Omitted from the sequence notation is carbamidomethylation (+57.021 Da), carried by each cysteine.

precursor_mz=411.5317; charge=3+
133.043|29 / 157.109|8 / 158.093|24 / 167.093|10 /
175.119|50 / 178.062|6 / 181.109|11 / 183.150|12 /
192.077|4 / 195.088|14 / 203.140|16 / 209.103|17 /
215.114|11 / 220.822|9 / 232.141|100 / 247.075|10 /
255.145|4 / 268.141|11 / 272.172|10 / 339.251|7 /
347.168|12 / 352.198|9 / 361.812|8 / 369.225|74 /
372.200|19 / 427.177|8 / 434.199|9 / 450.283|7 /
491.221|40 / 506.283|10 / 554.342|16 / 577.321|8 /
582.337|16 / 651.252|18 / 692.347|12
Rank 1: SQRPLCGSDGR
Chance of being right: 0.99
Mods: only the fixed ones
Elemental formula: C47H81N19O18S
Calculated monoisotopic mass: 1231.5728 Da
Precursor mass error: +0.4 ppm
Matched intensity: 56%
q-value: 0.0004
Species: Equus caballus
Observed mass: 1231.573 Da
Order not fixed by the main ion series: S1-R3, P4-L5
Ion assignments:
175.119: y1
232.141: y2
347.168: y3
434.199: y4
491.221: y5
651.252: y6
372.200: b3
582.337: b5
157.109: y1-H2O
158.093: y1-NH3
215.114: y2-NH3
554.342: a5
133.043: imm C(cam)

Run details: Sampled organism(s): Equus caballus. Peptides were generated by digestion with trypsin. Instrument used: Q Exactive.